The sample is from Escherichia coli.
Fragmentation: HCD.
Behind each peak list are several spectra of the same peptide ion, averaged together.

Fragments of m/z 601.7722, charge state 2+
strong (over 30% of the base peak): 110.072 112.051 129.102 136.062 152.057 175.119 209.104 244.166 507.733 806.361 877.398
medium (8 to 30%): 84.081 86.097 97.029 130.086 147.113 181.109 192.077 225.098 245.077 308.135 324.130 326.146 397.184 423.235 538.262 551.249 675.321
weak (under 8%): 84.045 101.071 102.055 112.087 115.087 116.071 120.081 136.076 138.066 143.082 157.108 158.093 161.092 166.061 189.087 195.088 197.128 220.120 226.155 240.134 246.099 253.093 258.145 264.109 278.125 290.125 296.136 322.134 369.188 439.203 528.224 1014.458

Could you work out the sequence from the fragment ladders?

The precursor sits at m/z 601.7722 with charge 2+, so the neutral mass is 1201.530 Da.

The y ions, taken from the C-terminus, build up from water plus a proton (19.018):
y1 175.119: +156.101 = R
y3 423.235: +248.116 = a gap consistent with F + T
y4 538.262: +115.027 = D
y5 675.321: +137.059 = H
y6 806.361: +131.040 = M
y7 877.398: +71.037 = A
y8 1014.458: +137.060 = H
Difference between MH+ and the last y ion: 188.08 = a gap consistent with G + M, or S + T

The b series goes from the N-terminus, and its starting value is a proton (1.007):
b2 189.087: +188.080 = a gap consistent with G + M, or S + T
b3 326.146: +137.059 = H
b4 397.184: +71.038 = A
b5 528.224: +131.040 = M

So far the sequence reads [188.080 Da]HAMHD[248.116 Da]R, with masses in place of the unread parts.

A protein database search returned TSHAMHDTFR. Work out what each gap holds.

188.080 Da is TS, whose residues add up to 188.080.
248.116 Da is TF, whose residues add up to 248.116.
Calculated mass 1201.530 Da; observed 1201.530 Da.

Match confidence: secure, 99%
Labelled peaks: 110.072: imm H, 112.087: imm R-NH3, 120.081: imm F, 157.108: y1-H2O+, 158.093: y1-NH3+, 161.092: a2+, 175.119: y1+, 181.109: int HA-CO, 189.087: b2+, 209.104: int HA, 225.098: int SH, 253.093: int HD, 278.125: int SHA-H2O, 296.136: int SHA, 308.135: b3-H2O+, 326.146: b3+, 369.188: a4+, 397.184: b4+, 423.235: y3+, 439.203: y7++, 507.733: y8++, 528.224: b5+, 538.262: y4+, 551.249: y9++, 675.321: y5+, 806.361: y6+, 877.398: y7+, 1014.458: y8+